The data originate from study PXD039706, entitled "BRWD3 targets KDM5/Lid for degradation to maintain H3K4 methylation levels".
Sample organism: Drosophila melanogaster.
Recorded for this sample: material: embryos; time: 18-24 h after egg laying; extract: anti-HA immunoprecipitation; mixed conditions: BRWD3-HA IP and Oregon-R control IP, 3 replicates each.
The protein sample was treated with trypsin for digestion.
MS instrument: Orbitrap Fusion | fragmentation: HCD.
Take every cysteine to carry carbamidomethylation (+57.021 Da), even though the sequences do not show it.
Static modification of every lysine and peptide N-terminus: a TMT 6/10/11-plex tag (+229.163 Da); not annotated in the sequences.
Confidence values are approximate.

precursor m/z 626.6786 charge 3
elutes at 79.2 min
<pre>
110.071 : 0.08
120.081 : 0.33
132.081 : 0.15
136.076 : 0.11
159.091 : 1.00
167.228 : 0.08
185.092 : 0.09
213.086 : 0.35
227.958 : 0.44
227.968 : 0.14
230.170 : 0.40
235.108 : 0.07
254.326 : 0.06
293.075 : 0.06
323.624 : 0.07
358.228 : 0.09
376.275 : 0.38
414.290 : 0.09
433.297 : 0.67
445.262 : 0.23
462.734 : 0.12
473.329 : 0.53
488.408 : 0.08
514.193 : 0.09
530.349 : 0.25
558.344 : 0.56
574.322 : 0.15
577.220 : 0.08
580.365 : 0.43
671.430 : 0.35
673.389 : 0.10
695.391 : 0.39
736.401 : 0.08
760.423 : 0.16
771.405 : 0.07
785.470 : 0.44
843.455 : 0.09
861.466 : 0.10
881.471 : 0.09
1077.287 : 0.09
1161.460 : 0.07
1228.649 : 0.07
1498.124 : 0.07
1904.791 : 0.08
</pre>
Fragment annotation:
m/z 120.081: F immonium
m/z 159.091: W immonium
m/z 185.092: internal PD-CO
m/z 213.086: internal PD
m/z 230.170: cleaved tag
m/z 358.228: b1
m/z 376.275: y1
m/z 433.297: y2
m/z 445.262: b2
m/z 514.193: internal PDWD
m/z 530.349: a3
m/z 558.344: b3
m/z 580.365: y3
m/z 671.430: b4
m/z 695.391: y4
m/z 785.470: b5
m/z 881.471: y5
Likeliest peptide: QSIINPDWDFGK, confident
PTMs: only the fixed ones
Matched intensity: 65%
Residues whose order the peaks leave open: P6-D7